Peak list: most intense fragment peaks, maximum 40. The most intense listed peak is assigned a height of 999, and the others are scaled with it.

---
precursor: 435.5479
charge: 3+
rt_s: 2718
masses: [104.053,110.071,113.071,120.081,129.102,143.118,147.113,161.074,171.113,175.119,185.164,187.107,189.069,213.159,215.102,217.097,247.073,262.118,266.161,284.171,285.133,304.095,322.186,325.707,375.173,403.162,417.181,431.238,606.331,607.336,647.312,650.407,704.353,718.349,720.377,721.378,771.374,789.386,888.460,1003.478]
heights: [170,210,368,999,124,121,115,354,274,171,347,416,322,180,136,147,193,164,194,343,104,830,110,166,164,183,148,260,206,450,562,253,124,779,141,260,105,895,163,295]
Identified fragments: 147.113 is y1, 284.171 is y2, 431.238 is y3, 647.312 is y5, 718.349 is y6, 789.386 is y7, 888.460 is y8, 1003.478 is y9, 171.113 is b2, 417.181 is b4, 129.102 is y1-H2O, 266.161 is y2-H2O, 771.374 is y7-H2O, 143.118 is a2, 161.074 is GM-CO internal, 187.107 is DV-CO internal, 189.069 is GM internal, 215.102 is DV internal, 247.073 is MD internal, 285.133 is FH internal, 304.095 is GMD internal, 403.162 is GMDV internal, 104.053 is imm M, 110.071 is imm H, 120.081 is imm F
Proposed sequence: IGMDVAASEFHK (prob. 0.99)
PTMs: none
Elemental formula: C57H89N15O18S
Theoretical neutral mass: 1303.6231 Da
Intensity explained: 72%
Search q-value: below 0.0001
Residues whose order the peaks leave open: I1-G2, S8-E9

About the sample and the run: Sampled organism(s): Nasonia vitripennis. Tissues crushed in liquid nitrogen, lysed in PBS with 0.1% SDS and protease inhibitors; 15 µg short-run SDS-PAGE, single band in-gel reduced, alkylated, trypsin-digested; label-free nanoLC-MS/MS on Q Exactive HF. Cleavage enzyme: trypsin. MS used: Q Exactive HF.